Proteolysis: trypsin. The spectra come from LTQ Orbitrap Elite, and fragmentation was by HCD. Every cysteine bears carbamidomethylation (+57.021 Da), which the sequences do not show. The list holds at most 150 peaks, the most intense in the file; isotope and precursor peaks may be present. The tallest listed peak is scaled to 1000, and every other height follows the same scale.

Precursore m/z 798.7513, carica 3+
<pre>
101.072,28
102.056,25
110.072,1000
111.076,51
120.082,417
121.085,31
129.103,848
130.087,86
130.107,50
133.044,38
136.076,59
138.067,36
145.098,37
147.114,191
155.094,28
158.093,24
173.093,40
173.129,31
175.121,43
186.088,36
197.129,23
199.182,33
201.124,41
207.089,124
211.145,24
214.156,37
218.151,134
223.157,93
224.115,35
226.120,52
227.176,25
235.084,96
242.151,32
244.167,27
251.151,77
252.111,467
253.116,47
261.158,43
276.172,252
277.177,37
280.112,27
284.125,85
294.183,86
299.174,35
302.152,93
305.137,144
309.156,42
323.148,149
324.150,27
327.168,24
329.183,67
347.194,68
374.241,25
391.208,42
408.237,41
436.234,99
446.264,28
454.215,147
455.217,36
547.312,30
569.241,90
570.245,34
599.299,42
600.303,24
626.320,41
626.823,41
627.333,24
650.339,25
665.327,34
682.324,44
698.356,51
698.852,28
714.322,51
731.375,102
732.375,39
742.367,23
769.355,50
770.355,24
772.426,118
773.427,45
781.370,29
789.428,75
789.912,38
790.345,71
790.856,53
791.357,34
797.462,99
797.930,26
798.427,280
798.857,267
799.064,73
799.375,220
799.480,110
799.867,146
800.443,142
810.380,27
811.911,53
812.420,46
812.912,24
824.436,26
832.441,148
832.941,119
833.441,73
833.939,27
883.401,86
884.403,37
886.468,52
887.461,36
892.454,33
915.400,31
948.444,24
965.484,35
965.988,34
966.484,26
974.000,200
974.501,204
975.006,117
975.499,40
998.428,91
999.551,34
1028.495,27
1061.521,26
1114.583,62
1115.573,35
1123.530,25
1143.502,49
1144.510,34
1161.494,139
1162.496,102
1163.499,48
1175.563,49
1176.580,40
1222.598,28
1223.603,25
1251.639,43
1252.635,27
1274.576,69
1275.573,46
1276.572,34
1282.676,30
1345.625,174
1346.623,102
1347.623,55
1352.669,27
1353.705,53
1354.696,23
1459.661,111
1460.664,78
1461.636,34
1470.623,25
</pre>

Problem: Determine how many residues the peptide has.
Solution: A total of 22 residues.

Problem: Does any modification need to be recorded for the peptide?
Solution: Modifications to report: none.

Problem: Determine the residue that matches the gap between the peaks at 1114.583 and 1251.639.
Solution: The two peaks differ by 137.056; this matches histidine (H), residue mass 137.059.

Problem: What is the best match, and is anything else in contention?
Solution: ATFKPADPLTTHDINPQTVEAK (confidence 0.99)

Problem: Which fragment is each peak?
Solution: 147.114 y1 +K, 218.151 y2 +A, 347.194 y3 +E, 446.264 y4 +V, 547.312 y5 +T, 772.426 y7 +PQ, 886.468 y8 +N, 999.551 y9 +I, 1114.583 y10 +D, 1251.639 y11 +H, 626.320 y11 2+, 832.441 y15 2+, 974.000 y18 2+ +PAD, 173.093 b2 +AT, 731.375 b7, 698.356 b13 2+, 811.911 b15 2+ +IN, 129.103 y1-H2O, 130.087 y1-NH3, 201.124 y2-NH3, 329.183 y3-H2O, 965.484 y18-NH3 2+, 302.152 b3-H2O, 145.098 a2, 284.125 PAD internal, 309.156 PQT-H2O internal, 327.168 PQT internal, 665.327 PLTTHD internal, 101.072 imm Q, 102.056 imm E, 110.072 imm H, 120.082 imm F, 111.076 imm H iso1, 121.085 imm F iso1, 130.107 y1-H2O iso1, 626.823 y11 2+ iso1, 698.852 b13 2+ iso1, 732.375 b7 iso1, 773.427 y7 iso1, 812.420 b15 2+ iso1, 832.941 y15 2+ iso1, 833.441 y15 2+ iso2, 833.939 y15 2+ iso3, 965.988 y18-NH3 2+ iso1, 966.484 y18-NH3 2+ iso2, 974.501 y18 2+ iso1, 975.006 y18 2+ iso2, 975.499 y18 2+ iso3, 1252.635 y11 iso1

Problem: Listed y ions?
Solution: y1, y2, y3, y4, y5, y7, y8, y9, y10, y11, y15 and y18.

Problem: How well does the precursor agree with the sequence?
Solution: The calculated value is m/z 798.7482, and the resulting error is +3.9 ppm.